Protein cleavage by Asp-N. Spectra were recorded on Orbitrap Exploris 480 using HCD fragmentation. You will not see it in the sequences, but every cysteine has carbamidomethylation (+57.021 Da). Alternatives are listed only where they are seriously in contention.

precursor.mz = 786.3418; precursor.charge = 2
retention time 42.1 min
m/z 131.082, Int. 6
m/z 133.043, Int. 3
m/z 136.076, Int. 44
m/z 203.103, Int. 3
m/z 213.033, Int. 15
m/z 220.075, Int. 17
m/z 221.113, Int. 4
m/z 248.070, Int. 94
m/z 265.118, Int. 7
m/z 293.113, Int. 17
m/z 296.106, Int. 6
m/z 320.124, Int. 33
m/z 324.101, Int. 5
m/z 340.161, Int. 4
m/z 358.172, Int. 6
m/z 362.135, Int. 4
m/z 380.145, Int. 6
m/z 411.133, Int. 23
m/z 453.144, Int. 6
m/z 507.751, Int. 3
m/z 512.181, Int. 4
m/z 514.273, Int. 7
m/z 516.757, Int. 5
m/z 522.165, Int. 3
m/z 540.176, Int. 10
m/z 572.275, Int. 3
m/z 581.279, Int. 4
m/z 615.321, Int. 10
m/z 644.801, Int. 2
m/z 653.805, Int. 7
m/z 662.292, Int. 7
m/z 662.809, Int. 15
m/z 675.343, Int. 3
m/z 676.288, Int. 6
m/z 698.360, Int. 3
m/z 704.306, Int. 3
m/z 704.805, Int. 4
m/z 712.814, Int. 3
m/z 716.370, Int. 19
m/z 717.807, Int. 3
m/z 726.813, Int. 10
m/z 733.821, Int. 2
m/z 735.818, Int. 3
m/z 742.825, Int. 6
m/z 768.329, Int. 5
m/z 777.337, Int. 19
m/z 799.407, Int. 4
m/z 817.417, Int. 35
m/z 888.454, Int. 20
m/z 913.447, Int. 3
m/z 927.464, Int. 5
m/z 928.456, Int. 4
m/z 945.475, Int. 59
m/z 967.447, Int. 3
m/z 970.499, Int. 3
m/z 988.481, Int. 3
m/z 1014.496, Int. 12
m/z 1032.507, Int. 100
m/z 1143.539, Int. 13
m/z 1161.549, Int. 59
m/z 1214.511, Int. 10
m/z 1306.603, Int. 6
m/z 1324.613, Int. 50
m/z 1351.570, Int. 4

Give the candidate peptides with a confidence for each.
SCYESGATTTRHTT
Confidence: 0.99

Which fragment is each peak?
y10 1032.507, b2 248.070, y9 945.475, y11 1161.549, y12 1324.613, Imm-Y 136.076, y7 817.417, b3 411.133, y8 888.454, p-H2O++ 777.337, y6 716.370, internal-YE 293.113, a2 220.075, y12++ 662.809, y11-H2O 1143.539, y10-H2O 1014.496, b4 540.176, y5 615.321, b11 1214.511, b13++ 726.813, y4 514.273, internal-YE-CO 265.118, y12-H2O++ 653.805, internal-CYE 453.144, y13++ 742.825, internal-YES 380.145, y12-H2O 1306.603, y3 358.172, internal-CY-CO 296.106, b12++ 676.288, y9-H2O 927.464, y10++ 516.757, internal-CY 324.101, y2 221.113, b12 1351.570, y3-H2O 340.161, a4 512.181, y11++ 581.279, y7-H2O 799.407, internal-YES-H2O 362.135, y9-NH3 928.456, b4-H2O 522.165, y6-H2O 698.360, b13-H2O++ 717.807, y11-H2O++ 572.275, y2-H2O 203.103, Imm-C(cam) 133.043, y10-H2O++ 507.751, y13-H2O++ 733.821